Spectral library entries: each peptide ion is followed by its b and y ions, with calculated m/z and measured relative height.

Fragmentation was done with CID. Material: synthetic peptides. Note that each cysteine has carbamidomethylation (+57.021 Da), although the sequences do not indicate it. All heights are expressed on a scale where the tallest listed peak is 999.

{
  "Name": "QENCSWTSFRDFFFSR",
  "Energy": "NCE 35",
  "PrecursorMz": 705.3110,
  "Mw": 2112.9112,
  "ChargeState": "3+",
  "ions": {"258.108": [24, "b2"], "262.151": [24, "y2"], "372.151": [95, "b3"], "409.219": [95, "y3"], "487.746": [143, "y7++"], "532.182": [48, "b4"], "556.288": [190, "y4"], "561.280": [166, "y8++"], "604.796": [666, "y9++"], "648.775": [214, "b10++"], "655.320": [999, "y10++"], "703.356": [48, "y5"], "748.359": [619, "y11++"], "779.823": [48, "b12++"], "791.875": [880, "y12++"], "805.293": [95, "b6"], "818.383": [119, "y6"], "853.357": [95, "b13++"], "871.891": [380, "y13++"], "906.341": [48, "b7"], "926.891": [24, "b14++"], "928.912": [809, "y14++"], "970.407": [71, "b15++"], "974.484": [24, "y7"], "993.373": [119, "b8"]}
}

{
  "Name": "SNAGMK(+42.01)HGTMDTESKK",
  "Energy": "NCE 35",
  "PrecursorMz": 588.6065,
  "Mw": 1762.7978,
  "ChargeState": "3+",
  "ions": {"202.082": [100, "b2"], "273.119": [50, "b3"], "296.669": [20, "y5++"], "354.182": [20, "y6++"], "362.240": [30, "y3"], "419.702": [20, "y7++"], "461.181": [10, "b5"], "463.711": [10, "b9++"], "491.282": [30, "y4"], "498.737": [30, "y9++"], "529.231": [20, "b10++"], "567.266": [110, "y10++"], "592.330": [20, "y5"], "637.269": [10, "b12++"], "652.319": [250, "y11++"], "701.790": [20, "b13++"], "707.357": [60, "y6"], "717.839": [130, "y12++"], "746.350": [759, "y13++"], "768.346": [10, "b7"], "781.869": [999, "y14++"], "809.353": [30, "b15++"], "838.398": [60, "y7"], "996.467": [10, "y9"]}
}

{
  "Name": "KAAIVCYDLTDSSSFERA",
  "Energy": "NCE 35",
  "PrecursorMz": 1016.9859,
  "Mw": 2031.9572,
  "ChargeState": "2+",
  "ions": {"375.199": [23, "y3"], "483.329": [46, "b5"], "522.267": [23, "y4"], "556.765": [46, "y10++"], "568.294": [23, "b10++"], "609.299": [23, "y5"], "614.278": [70, "y11++"], "643.360": [23, "b6"], "696.331": [46, "y6"], "775.825": [23, "y13++"], "783.363": [186, "y7"], "806.423": [23, "b7"], "829.890": [999, "b15++"], "894.411": [70, "b16++"], "898.390": [93, "y8"], "921.450": [93, "b8"], "952.938": [116, "y17++"], "972.462": [325, "b17++"], "999.438": [441, "y9"], "1034.534": [23, "b9"], "1112.522": [93, "y10"], "1135.582": [23, "b10"], "1227.549": [116, "y11"], "1250.609": [93, "b11"], "1390.612": [93, "y12"], "1550.643": [139, "y13"], "1649.711": [93, "y14"]}
}

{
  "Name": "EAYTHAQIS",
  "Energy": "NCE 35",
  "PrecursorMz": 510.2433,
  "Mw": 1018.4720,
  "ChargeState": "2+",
  "ions": {"201.087": [60, "b2"], "219.134": [280, "y2"], "278.148": [10, "y5++"], "301.632": [30, "b5++"], "328.672": [20, "y6++"], "337.151": [20, "b6++"], "347.193": [20, "y3"], "364.150": [30, "b3"], "401.180": [140, "b7++"], "410.203": [999, "y7++"], "418.230": [80, "y4"], "445.722": [150, "y8++"], "457.722": [889, "b8++"], "465.198": [50, "b4"], "555.289": [30, "y5"], "602.257": [40, "b5"], "656.336": [60, "y6"], "673.294": [20, "b6"], "801.353": [300, "b7"], "819.400": [90, "y7"], "890.437": [60, "y8"], "914.437": [30, "b8"]}
}

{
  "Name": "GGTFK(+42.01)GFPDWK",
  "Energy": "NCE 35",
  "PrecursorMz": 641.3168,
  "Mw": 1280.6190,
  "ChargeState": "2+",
  "ions": {"333.192": [270, "y2"], "363.166": [20, "b4"], "448.219": [40, "y3"], "460.237": [20, "y7++"], "533.272": [300, "b5"], "533.771": [120, "y8++"], "545.272": [999, "y4"], "584.295": [70, "y9++"], "590.293": [50, "b6"], "612.806": [60, "y10++"], "692.340": [130, "y5"], "737.362": [360, "b7"], "749.362": [659, "y6"], "834.414": [20, "b8"], "919.467": [200, "y7"], "949.441": [190, "b9"], "1066.536": [30, "y8"], "1135.521": [130, "b10"]}
}

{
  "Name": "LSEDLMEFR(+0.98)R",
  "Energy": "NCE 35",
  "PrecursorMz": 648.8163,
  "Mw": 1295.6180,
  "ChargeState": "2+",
  "ions": {"201.123": [40, "b2"], "330.166": [50, "b3"], "332.204": [240, "y2"], "426.723": [170, "y6++"], "445.193": [240, "b4"], "479.272": [729, "y3"], "484.237": [50, "y7++"], "548.758": [190, "y8++"], "558.277": [519, "b5"], "561.760": [10, "b9++"], "592.274": [160, "y9++"], "608.315": [919, "y4"], "689.317": [300, "b6"], "739.356": [999, "y5"], "818.360": [350, "b7"], "852.440": [250, "y6"], "965.428": [190, "b8"], "967.467": [280, "y7"], "1096.509": [170, "y8"], "1122.514": [260, "b9"], "1183.541": [80, "y9"]}
}

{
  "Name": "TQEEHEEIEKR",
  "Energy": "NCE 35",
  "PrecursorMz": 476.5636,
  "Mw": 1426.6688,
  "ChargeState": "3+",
  "ions": {"175.119": [30, "y1"], "230.114": [120, "b2"], "273.174": [60, "y4++"], "303.214": [70, "y2"], "337.695": [40, "y5++"], "359.156": [20, "b3"], "402.217": [30, "y6++"], "432.257": [70, "y3"], "442.175": [30, "b7++"], "470.746": [709, "y7++"], "488.199": [20, "b4"], "535.267": [100, "y8++"], "545.341": [30, "y4"], "563.238": [60, "b9++"], "599.789": [999, "y9++"], "627.286": [20, "b10++"], "663.818": [60, "y10++"], "674.383": [20, "y5"], "754.300": [10, "b6"], "883.343": [20, "b7"], "1125.469": [10, "b9"]}
}

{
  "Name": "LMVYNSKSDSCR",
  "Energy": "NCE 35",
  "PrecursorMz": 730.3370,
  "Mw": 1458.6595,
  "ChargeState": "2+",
  "ions": {"245.132": [232, "b2"], "335.150": [46, "y2"], "344.200": [186, "b3"], "376.671": [46, "y6++"], "420.187": [46, "y7++"], "422.182": [558, "y3"], "462.236": [70, "b8++"], "477.209": [116, "y8++"], "519.750": [46, "b9++"], "537.209": [139, "y4"], "558.741": [743, "y9++"], "563.266": [23, "b10++"], "608.275": [999, "y10++"], "621.307": [70, "b5"], "624.241": [767, "y5"], "673.795": [302, "y11++"], "708.339": [186, "b6"], "752.336": [279, "y6"], "836.433": [46, "b7"], "839.368": [441, "y7"], "923.466": [70, "b8"], "953.411": [534, "y8"], "1038.492": [372, "b9"], "1116.474": [395, "y9"], "1215.542": [256, "y10"], "1285.555": [70, "b11"]}
}

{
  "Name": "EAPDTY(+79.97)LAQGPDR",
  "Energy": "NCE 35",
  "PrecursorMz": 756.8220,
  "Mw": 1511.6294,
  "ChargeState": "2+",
  "ions": {"387.199": [30, "y3"], "444.220": [350, "y4"], "500.218": [10, "y8++"], "514.214": [10, "b5"], "572.279": [110, "y5"], "643.316": [130, "y6"], "656.782": [999, "y11++"], "692.301": [30, "y12++"], "870.328": [30, "b7"], "941.365": [30, "b8"], "999.430": [50, "y8"], "1069.424": [70, "b9"], "1100.477": [40, "y9"], "1126.445": [10, "b10"]}
}

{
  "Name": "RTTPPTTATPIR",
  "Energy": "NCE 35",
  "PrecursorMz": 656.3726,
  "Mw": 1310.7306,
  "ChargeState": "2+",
  "ions": {"258.156": [60, "b2"], "288.203": [20, "y2"], "359.204": [190, "b3"], "385.256": [170, "y3"], "428.748": [30, "y8++"], "456.257": [20, "b4"], "464.248": [70, "b9++"], "477.274": [460, "y9++"], "486.303": [80, "y4"], "512.775": [20, "b10++"], "527.798": [20, "y10++"], "553.309": [30, "b5"], "557.341": [90, "y5"], "569.317": [40, "b11++"], "578.322": [40, "y11++"], "658.388": [10, "y6"], "755.405": [110, "b7"], "759.436": [70, "y7"], "826.442": [250, "b8"], "856.489": [180, "y8"], "927.489": [999, "b9"], "953.541": [869, "y9"], "1024.542": [20, "b10"], "1054.589": [430, "y10"], "1137.626": [839, "b11"], "1155.637": [839, "y11"]}
}